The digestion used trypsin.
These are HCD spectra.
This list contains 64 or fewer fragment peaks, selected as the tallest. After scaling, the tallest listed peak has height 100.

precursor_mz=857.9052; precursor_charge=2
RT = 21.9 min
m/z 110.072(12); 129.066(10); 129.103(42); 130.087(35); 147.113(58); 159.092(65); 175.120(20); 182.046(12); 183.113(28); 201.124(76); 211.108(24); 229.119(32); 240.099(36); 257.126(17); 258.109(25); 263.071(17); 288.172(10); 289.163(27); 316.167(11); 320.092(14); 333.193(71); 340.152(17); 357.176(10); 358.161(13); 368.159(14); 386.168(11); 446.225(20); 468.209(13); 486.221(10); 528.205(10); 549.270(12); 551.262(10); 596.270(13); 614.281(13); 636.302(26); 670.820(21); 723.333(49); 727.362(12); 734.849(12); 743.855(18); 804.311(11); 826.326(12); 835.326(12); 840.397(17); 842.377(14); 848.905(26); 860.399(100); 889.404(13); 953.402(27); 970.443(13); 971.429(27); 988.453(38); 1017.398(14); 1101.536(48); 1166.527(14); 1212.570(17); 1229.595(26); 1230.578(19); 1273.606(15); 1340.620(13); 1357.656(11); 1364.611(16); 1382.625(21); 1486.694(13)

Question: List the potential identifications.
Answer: EVEQQLQHSSSEWK (confidence 0.99)

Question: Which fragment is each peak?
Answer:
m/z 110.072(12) H immonium; 129.066(10) n/a; 129.103(42) y1-H2O; 130.087(35) y1-NH3; 147.113(58) y1; 159.092(65) W immonium; 175.120(20) n/a; 182.046(12) n/a; 183.113(28) n/a; 201.124(76) a2; 211.108(24) b2-H2O; 229.119(32) b2; 240.099(36) internal EQ-H2O; 257.126(17) internal QQ; 258.109(25) internal EQ; 263.071(17) n/a; 288.172(10) n/a; 289.163(27) n/a; 316.167(11) y2-NH3; 320.092(14) n/a; 333.193(71) y2; 340.152(17) b3-H2O; 357.176(10) internal VEQ; 358.161(13) b3; 368.159(14) internal EQQ-H2O; 386.168(11) internal EQQ; 446.225(20) n/a; 468.209(13) b4-H2O; 486.221(10) b4; 528.205(10) n/a; 549.270(12) y4; 551.262(10) n/a; 596.270(13) b5-H2O; 614.281(13) b5; 636.302(26) y5; 670.820(21) y11-NH3 2+; 723.333(49) y6; 727.362(12) b6; 734.849(12) y12-H2O 2+; 743.855(18) y12 2+; 804.311(11) n/a; 826.326(12) n/a; 835.326(12) n/a; 840.397(17) n/a; 842.377(14) y7-H2O; 848.905(26) precursor-H2O 2+; 860.399(100) y7; 889.404(13) n/a; 953.402(27) n/a; 970.443(13) y8-H2O; 971.429(27) y8-NH3; 988.453(38) y8; 1017.398(14) n/a; 1101.536(48) y9; 1166.527(14) n/a; 1212.570(17) y10-NH3; 1229.595(26) y10; 1230.578(19) n/a; 1273.606(15) n/a; 1340.620(13) y11-NH3; 1357.656(11) y11; 1364.611(16) b12-H2O; 1382.625(21) b12; 1486.694(13) y12